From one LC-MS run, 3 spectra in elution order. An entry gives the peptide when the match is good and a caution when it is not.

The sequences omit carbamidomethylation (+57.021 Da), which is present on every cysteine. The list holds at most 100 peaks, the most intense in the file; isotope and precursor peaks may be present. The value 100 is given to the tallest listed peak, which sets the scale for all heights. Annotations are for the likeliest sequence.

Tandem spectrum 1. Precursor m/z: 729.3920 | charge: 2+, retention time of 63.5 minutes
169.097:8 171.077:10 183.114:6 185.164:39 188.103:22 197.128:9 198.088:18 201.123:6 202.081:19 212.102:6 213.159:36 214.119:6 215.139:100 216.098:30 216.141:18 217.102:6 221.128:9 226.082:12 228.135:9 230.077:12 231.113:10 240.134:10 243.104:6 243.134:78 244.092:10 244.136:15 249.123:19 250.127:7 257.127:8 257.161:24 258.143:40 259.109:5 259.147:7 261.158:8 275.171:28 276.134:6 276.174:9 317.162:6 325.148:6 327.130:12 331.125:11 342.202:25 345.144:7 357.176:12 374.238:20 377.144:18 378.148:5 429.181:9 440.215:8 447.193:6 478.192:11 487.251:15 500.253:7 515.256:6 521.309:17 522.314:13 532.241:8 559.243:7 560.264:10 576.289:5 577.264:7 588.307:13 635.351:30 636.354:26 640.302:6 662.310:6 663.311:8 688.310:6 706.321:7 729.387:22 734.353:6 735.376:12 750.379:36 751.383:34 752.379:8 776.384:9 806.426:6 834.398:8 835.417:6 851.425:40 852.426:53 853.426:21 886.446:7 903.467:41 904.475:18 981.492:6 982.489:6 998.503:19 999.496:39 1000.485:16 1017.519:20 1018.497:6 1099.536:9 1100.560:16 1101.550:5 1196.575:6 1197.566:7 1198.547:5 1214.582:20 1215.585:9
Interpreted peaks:
a2	185.164
b2	213.159
y2	261.158
b3	342.202
y5	588.307
precursor²⁺	729.387
y6	735.376
y8-NH3	886.446
y8	903.467
y8+i	904.475
y9-NH3	1000.485
y9	1017.519
Best match: VLEVNPAFAQQNK, 0.99
Mods: none
Chemical formula: C65H104N18O20
Mass error: +1.4 ppm
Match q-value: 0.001
Protein's organism: Cupriavidus metallidurans

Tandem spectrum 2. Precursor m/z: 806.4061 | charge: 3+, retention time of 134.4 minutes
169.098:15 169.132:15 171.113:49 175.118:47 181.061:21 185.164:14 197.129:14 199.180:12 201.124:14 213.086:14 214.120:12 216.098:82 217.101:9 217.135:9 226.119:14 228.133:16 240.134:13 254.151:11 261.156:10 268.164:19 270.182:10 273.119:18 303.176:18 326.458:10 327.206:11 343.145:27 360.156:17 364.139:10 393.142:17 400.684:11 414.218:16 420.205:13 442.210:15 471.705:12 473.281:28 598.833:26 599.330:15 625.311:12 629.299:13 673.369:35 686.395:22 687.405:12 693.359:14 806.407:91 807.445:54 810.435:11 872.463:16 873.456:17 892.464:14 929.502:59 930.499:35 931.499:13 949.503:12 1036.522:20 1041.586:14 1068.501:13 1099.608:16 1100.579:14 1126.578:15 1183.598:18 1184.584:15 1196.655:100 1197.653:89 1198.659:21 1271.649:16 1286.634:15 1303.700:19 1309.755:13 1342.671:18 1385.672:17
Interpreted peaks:
y1	175.118
b2	216.098
b2+i	217.101
internal-GLG	228.133
internal-LPG	268.164
internal-VAV	270.182
y2	303.176
internal-PMN	343.145
internal-PMNV	442.210
y4	473.281
y11²⁺	598.833
y11²⁺+i	599.330
internal-PGLGWN	625.311
y6	686.395
y6+i	687.405
y7	872.463
y8	929.502
y8+i	930.499
y8+2i	931.499
y10	1099.608
y11	1196.655
y11+i	1197.653
y11+2i	1198.659
y12	1309.755
Best match: SQMPMNVTAM[Oxidation]LPGLGWNVAVQR via the M+1 peak, 0.40; alternatively SQMPM[Oxidation]NVTAMLPGLGWNVAVQR via the M+1 peak, 0.30; alternatively SQM[Oxidation]PMNVTAMLPGLGWNVAVQR via the M+1 peak, 0.15
Protein's organism: Cupriavidus metallidurans

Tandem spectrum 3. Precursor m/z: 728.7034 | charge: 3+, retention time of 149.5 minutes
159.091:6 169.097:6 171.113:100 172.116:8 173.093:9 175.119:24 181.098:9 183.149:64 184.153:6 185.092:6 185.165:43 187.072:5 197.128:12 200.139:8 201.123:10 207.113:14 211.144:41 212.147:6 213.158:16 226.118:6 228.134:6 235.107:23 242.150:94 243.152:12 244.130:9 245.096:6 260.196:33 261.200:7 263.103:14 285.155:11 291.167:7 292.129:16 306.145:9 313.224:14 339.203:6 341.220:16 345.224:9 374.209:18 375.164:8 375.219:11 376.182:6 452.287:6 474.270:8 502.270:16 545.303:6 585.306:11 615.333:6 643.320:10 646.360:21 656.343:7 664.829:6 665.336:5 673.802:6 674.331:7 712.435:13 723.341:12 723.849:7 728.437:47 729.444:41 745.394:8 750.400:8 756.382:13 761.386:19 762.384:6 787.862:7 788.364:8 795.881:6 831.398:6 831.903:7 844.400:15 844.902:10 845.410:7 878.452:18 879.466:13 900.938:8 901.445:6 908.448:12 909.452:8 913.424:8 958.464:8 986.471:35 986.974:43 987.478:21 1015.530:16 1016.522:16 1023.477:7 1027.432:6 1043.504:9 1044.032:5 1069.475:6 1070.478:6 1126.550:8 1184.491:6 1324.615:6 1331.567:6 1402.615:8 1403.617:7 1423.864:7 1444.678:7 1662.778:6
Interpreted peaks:
y1	175.119
a2	185.165
b2	213.158
internal-LGN	285.155
internal-NLL	341.220
y3	345.224
y4	474.270
y5	545.303
y6	646.360
y12²⁺	673.802
y13²⁺	723.341
y13²⁺+i	723.849
y7	761.386
y7+i	762.384
y14²⁺	787.862
y14²⁺+i	788.364
y15²⁺	844.400
y15²⁺+i	844.902
y15²⁺+2i	845.410
y16²⁺	900.938
y16²⁺+i	901.445
y8	908.448
y8+i	909.452
y18²⁺	986.471
y18²⁺+i	986.974
y18²⁺+2i	987.478
y9-H2O	1027.432
Best match: VLGNLLEVPGFDFDTAEAVR plus a sodium ion in place of a proton (+21.982 Da), site not determined, 0.90
Protein's organism: Cupriavidus metallidurans

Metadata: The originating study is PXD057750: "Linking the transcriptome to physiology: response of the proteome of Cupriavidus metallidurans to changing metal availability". The sample was sourced from Cupriavidus metallidurans CH34. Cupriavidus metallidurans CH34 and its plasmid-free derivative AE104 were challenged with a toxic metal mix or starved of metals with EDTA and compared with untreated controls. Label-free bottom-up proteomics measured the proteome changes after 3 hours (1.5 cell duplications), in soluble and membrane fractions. Conditions of this sample: medium: Tris-buffered mineral salt medium with sodium gluconate. Peptides were produced with trypsin as the protease. These are HCD spectra acquired on Orbitrap Exploris 480.